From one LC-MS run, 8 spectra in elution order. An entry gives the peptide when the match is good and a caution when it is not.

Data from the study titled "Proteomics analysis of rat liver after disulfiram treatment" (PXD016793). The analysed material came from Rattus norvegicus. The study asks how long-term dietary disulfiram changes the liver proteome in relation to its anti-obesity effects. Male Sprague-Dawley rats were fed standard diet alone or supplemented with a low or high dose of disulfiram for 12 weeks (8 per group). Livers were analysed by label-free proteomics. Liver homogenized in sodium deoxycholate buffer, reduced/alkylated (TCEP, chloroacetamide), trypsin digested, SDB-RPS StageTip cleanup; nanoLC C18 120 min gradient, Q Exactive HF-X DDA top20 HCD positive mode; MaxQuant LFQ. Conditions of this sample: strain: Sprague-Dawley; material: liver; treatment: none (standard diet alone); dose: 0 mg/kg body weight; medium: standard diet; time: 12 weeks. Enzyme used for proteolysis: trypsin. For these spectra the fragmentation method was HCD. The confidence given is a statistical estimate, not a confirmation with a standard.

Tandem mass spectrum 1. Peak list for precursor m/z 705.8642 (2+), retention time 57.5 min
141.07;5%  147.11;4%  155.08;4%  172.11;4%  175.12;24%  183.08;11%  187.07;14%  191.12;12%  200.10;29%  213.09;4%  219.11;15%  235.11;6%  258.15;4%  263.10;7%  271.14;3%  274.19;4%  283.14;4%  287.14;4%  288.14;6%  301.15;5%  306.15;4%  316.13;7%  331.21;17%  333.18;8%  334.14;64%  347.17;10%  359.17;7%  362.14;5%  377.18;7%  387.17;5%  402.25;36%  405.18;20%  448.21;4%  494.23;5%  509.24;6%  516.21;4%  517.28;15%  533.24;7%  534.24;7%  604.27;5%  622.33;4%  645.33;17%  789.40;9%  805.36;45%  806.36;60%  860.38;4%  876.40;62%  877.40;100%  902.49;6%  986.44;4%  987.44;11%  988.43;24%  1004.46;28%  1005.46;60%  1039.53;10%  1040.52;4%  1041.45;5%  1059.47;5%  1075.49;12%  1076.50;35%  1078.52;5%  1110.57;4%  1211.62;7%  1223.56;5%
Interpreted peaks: y1+ at 147.11, a2+ at 172.11, b2-NH3+ at 183.08, b2+ at 200.10, y2-H2O+ at 258.15, b3-H2O+ at 283.14, b3+ at 301.15, y3+ at 333.18, y4+ at 448.21, b5+ at 509.24, b6+ at 622.33, y7+ at 789.40, y8+ at 902.49, y9+ at 1039.53, y10+ at 1110.57, y11+ at 1211.62
Peptide: AQTAHIVLEDGT[Formyl]K
Match probability: 0.20
Other contenders: AQTAHIVLEDGTK[Formyl] 0.20
Measured neutral mass: 1409.714 Da

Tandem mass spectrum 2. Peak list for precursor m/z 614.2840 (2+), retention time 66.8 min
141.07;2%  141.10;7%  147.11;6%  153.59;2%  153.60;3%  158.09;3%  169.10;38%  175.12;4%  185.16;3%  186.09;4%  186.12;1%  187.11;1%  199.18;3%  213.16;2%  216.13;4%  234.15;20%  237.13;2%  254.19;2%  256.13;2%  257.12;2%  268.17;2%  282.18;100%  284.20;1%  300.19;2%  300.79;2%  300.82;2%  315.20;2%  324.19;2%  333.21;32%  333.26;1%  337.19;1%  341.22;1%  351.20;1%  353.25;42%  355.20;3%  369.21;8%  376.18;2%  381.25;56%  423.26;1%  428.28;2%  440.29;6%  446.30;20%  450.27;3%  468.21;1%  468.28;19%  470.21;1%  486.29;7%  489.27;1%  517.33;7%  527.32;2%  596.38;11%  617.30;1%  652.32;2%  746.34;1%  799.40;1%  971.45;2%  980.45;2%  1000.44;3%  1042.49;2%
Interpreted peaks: y1+ at 147.11, a2+ at 158.09, b2+ at 186.09, b3+ at 257.12, y3+ at 376.18, y4+ at 489.27, y5+ at 652.32, y6+ at 799.40, y8+ at 971.45, y9+ at 1042.49
Peptide: NAAGN[Deamidated]FYINDK
Match probability: 0.70
Measured neutral mass: 1226.553 Da

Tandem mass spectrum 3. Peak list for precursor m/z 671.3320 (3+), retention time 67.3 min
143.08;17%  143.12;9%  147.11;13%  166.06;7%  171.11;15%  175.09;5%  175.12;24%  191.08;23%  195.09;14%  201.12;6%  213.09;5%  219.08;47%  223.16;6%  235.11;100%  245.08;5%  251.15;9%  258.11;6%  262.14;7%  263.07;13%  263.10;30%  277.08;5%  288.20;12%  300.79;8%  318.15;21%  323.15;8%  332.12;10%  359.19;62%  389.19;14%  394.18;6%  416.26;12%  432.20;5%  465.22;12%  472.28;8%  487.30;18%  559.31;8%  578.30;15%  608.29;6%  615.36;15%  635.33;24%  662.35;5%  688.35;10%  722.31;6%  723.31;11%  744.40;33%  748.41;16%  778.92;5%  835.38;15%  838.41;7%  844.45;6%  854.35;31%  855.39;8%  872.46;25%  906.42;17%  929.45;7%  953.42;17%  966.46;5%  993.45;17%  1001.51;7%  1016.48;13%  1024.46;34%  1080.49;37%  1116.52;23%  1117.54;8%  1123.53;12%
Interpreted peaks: y1+ at 175.12, b2+ at 195.09, y2+ at 288.20, int. GLM[Oxidation] at 318.15, b3+ at 323.15, b4+ at 394.18, y3+ at 416.26, b5+ at 465.22, y4+ at 487.30, b6+ at 578.30, y5+ at 615.36, b7+ at 635.33, y6+ at 744.40, b8+ at 748.41, y7+ at 872.46, b10-NH3+ at 993.45, y8+ at 1001.51, y9+ at 1116.52
Peptide: GHQAALGLM[Oxidation]DEQEQAQLR isolated at M+1
Match probability: 0.99
Formula: C82H135N27O30S
Theoretical neutral mass: 2009.9589 Da
Measured neutral mass: 2010.974 Da (M+1 peak)

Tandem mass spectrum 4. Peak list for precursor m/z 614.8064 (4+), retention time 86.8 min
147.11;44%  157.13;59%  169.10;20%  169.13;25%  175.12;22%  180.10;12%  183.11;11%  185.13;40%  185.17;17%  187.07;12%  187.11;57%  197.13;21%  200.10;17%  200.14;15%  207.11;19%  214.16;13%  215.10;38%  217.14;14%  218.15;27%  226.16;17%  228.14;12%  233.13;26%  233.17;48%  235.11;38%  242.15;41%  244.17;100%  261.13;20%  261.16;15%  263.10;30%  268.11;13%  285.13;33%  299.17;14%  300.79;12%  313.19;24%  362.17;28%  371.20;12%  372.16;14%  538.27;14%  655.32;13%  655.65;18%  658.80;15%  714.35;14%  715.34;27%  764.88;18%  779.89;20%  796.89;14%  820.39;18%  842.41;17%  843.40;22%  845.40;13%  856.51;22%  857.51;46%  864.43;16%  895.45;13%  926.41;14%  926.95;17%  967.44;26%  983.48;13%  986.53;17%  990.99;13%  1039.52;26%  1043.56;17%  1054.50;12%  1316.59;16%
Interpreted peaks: y1+ at 147.11, a2+ at 187.11, b2+ at 215.10, b3+ at 362.17, y3+ at 371.20, y6+ at 714.35, y6+ M+1 at 715.34, y14++ at 796.89, y16++ at 926.95, y17++ at 990.99
Peptide: VDFLQLM[Oxidation]LNAHNNSKDEVSHK isolated at M+1
Match probability: 0.90
Formula: C105H167N31O35S
Theoretical neutral mass: 2454.1962 Da
Measured neutral mass: 2455.196 Da (M+1 peak)

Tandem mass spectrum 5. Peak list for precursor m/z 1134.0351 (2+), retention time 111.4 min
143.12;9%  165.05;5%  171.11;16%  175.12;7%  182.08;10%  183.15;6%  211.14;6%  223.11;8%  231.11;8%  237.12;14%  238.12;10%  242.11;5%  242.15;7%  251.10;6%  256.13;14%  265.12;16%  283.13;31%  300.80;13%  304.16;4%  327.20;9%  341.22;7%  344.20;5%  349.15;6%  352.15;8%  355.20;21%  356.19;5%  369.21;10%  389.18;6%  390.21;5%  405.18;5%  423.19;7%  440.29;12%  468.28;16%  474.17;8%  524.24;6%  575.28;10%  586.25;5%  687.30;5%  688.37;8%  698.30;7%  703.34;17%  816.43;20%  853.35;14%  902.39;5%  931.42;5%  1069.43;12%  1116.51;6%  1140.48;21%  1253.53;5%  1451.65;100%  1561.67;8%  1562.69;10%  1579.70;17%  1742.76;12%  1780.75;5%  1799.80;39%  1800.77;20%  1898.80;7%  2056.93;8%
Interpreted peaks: int. AV-CO at 143.12, int. AV at 171.11, y1+ at 175.12, a2+ at 183.15, b2+ at 211.14, int. PSA-H2O at 238.12, int. PSA at 256.13, y2+ at 304.16, a4+ at 341.22, int. GYQ at 349.15, int. PSAV at 355.20, b4+ at 369.21, int. YQP at 389.18, a5+ at 440.29, b5+ at 468.28, int. PSAVGY at 575.28, b7+ at 688.37, b8+ at 816.43, y7+ at 853.35, y9+ at 1069.43, y10+ at 1140.48, y11+ at 1253.53, y13+ at 1451.65, y14-NH3+ at 1562.69, y14+ at 1579.70, y15+ at 1742.76, y16+ at 1799.80, y19+ at 2056.93
Peptide: IPSAVGYQPTLATDMGTMQ[Deamidated]ER
Match probability: 0.90
Formula: C96H155N25O34S2
Theoretical neutral mass: 2266.0610 Da
Measured neutral mass: 2266.056 Da

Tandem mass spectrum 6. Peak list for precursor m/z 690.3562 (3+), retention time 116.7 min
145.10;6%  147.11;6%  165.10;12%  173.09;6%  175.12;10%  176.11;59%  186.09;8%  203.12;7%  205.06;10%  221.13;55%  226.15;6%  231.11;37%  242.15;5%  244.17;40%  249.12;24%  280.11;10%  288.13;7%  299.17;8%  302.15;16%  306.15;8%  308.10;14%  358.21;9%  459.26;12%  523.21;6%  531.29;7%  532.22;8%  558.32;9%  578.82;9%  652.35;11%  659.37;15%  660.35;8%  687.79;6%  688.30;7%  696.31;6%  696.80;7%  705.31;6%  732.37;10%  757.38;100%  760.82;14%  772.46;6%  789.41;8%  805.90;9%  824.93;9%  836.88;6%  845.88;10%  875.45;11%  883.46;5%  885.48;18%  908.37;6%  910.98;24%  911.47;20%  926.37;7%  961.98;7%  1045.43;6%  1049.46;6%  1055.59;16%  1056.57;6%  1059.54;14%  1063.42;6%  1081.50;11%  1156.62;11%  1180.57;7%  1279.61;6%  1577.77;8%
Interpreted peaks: y1+ at 147.11, a2+ at 221.13, y2-H2O+ at 226.15, b2-H2O+ at 231.11, int. AGI at 242.15, y2+ at 244.17, b2+ at 249.12, int. GIQ at 299.17, b3-H2O+ at 302.15, y3+ at 358.21, y4+ at 459.26, y5+ at 558.32, y6+ at 659.37, y7+ at 772.46, y15++ at 789.41, y16++ at 824.93, y17++ at 875.45, y18++ at 910.98, y10+ at 1081.50, y11+ at 1180.57
Peptide: FTATAGIQVVGDDLTVTNPK + a sodium ion in place of a proton (+21.982 Da) (site open)
Match probability: 0.90
Measured neutral mass: 2068.047 Da

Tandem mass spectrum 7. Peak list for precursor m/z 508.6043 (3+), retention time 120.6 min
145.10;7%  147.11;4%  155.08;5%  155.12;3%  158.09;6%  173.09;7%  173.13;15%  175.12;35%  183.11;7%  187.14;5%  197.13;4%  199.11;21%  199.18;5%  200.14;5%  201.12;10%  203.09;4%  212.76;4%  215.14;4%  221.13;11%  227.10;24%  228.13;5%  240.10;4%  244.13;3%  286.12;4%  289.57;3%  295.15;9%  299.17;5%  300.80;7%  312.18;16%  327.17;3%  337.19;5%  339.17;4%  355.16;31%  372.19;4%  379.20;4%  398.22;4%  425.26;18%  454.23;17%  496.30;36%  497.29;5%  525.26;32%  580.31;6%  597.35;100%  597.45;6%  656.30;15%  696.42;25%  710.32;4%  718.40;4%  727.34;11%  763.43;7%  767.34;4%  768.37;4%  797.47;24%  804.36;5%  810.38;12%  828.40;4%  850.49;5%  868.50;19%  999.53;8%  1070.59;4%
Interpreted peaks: int. AT-CO at 145.10, int. AT-H2O at 155.08, y1-NH3+ at 158.09, int. AT at 173.09, int. TV-CO at 173.13, y1+ at 175.12, int. TV-H2O at 183.11, a2+ at 199.11, int. QV-CO at 200.14, int. TV at 201.12, int. AM at 203.09, b2+ at 227.10, int. QV at 228.13, y2-NH3+ at 295.15, y5++ at 299.17, y2+ at 312.18, a3+ at 327.17, b3+ at 355.16, y3+ at 425.26, b4+ at 454.23, y4+ at 496.30, b5+ at 525.26, y5-NH3+ at 580.31, y5+ at 597.35, b6+ at 656.30, y6+ at 696.42, b7-NH3+ at 710.32, b7+ at 727.34, y7+ at 797.47, b8-H2O+ at 810.38, b8+ at 828.40, y8-H2O+ at 850.49, y8+ at 868.50, y9+ at 999.53, y10+ at 1070.59
Peptide: PEQVAMATVTALHR
Match probability: 0.99
Formula: C65H110N20O20S
Theoretical neutral mass: 1522.7926 Da
Measured neutral mass: 1522.791 Da
Cleavage: one end was not made by the enzyme

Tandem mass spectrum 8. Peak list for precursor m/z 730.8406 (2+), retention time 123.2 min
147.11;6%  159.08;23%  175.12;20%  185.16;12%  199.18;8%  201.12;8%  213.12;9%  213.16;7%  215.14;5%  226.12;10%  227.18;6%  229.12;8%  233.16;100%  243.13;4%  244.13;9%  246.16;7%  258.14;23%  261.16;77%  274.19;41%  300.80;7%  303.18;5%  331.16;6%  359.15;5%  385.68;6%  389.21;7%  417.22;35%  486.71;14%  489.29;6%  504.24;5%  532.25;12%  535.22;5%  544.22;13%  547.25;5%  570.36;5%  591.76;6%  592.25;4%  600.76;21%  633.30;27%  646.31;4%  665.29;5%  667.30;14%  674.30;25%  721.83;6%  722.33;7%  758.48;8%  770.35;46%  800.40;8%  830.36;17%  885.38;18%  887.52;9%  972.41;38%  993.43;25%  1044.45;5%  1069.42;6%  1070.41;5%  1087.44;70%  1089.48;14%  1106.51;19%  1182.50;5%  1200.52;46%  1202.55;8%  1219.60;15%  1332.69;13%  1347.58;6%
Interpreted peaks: y1+ at 175.12, int. ID-CO at 201.12, int. ID at 229.12, a2+ at 233.16, b2+ at 261.16, y2+ at 303.18, y6++ at 385.68, y3+ at 417.22, y8++ at 486.71, y4+ at 532.25, y9-H2O++ at 535.22, y9++ at 544.22, y10-H2O++ at 591.76, y10-NH3++ at 592.25, y10++ at 600.76, y5+ at 633.30, y11-H2O++ at 665.29, y11++ at 674.30, precursor-H2O++ at 721.83, precursor-NH3++ at 722.33, y6+ at 770.35, y7+ at 885.38, y8+ at 972.41, b9+ at 1044.45, y9-H2O+ at 1069.42, y9-NH3+ at 1070.41, y9+ at 1087.44, y10-H2O+ at 1182.50, y10+ at 1200.52, y11+ at 1347.58
Peptide: IFIDSDHTDNQR
Match probability: 0.99
Formula: C61H93N19O23
Theoretical neutral mass: 1459.6692 Da
Measured neutral mass: 1459.667 Da
Cleavage: one end was not made by the enzyme